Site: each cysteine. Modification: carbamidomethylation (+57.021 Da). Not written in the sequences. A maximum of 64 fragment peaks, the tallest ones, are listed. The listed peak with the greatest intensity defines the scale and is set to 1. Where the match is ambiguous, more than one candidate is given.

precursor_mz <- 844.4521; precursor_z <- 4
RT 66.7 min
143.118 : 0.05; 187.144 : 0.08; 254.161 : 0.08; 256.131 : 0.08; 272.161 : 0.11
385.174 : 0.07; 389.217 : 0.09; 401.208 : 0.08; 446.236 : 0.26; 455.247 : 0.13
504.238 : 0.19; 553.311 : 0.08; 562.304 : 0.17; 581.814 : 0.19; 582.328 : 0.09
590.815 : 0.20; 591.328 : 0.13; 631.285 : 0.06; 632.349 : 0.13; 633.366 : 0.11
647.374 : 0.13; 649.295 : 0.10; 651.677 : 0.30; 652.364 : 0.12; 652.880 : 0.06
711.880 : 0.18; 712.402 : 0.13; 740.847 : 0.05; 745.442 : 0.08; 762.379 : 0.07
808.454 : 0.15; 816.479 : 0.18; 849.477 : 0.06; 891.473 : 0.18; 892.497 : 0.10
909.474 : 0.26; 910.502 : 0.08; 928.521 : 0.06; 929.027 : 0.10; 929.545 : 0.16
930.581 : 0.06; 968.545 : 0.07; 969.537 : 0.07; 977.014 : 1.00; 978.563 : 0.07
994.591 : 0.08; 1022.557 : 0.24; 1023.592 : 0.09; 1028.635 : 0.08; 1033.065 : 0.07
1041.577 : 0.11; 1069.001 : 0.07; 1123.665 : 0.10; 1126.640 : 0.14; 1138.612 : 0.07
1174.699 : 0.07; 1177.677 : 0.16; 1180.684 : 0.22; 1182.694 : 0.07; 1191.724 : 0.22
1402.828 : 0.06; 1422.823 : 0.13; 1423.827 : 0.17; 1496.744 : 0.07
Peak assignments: 389.217 y3 | 504.238 y4 | 929.545 y8 | 652.880 y11 2+ | 977.014 y17 2+ | 651.677 y17 3+ | 254.161 b2 | 909.474 b9 | 455.247 b9 2+ | 1022.557 b10 | 562.304 b11 2+ | 590.815 b12 2+ | 711.880 b14 2+ | 591.328 b6-NH3 | 891.473 b9-H2O | 446.236 b9-H2O 2+ | 553.311 b11-H2O 2+ | 581.814 b12-H2O 2+ | 272.161 internal ITG
Potential peptides: {"PRPGVTEATITGLEPGTEYTIYVIALKN(+0.98)NQK": "70%", "PRPGVTEATITGLEPGTEYTIYVIALKNNQ(+0.98)K": "15%", "PRPGVTEATITGLEPGTEYTIYVIALKNN(+0.98)QK": "5%"}
Organism: Homo sapiens; Measured neutral mass: 3373.779 Da

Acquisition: The sample material stems from Homo sapiens. Proteolysis was carried out with trypsin. Dissociation method: HCD.